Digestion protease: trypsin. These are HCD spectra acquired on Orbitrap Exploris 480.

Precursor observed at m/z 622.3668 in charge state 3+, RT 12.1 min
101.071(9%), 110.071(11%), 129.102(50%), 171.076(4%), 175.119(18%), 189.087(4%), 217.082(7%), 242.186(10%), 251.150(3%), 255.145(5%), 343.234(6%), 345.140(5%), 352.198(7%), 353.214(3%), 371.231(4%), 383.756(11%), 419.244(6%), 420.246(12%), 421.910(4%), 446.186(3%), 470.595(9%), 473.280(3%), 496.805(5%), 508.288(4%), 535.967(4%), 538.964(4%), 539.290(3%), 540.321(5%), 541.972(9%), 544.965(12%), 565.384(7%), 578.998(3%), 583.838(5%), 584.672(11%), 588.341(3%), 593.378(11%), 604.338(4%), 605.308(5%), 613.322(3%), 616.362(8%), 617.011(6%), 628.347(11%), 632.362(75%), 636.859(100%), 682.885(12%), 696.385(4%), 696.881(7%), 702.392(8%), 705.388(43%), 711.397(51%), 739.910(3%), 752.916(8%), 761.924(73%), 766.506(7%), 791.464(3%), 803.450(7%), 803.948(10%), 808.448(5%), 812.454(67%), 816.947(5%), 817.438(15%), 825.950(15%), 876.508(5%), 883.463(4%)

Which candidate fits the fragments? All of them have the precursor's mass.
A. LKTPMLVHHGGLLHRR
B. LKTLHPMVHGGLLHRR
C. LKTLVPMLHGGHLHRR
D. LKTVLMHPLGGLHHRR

Answer: B, LKTLHPMVHGGLLHRR. Matched b and y ions: 7 for A, 10 for B, 7 for C and 7 for D.

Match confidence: 0.99
Ions assigned:
ion	m/z
immonium H	110.07
y1	175.12
b2	242.19
int. LH	251.15
b3	343.23
int. TLH	352.20
y8^2	473.28
y13^3	508.29
y14^3	541.97
a5	565.38
y15^3	584.67
b5	593.38
prec-H2O^3	616.36
y11-NH3^2	628.35
y11^2	636.86
y12-NH3^2	696.88
y12^2	705.39
y13^2	761.92
y7-NH3	791.46
y14-NH3^2	803.95
y14^2	812.45
y15^2	876.51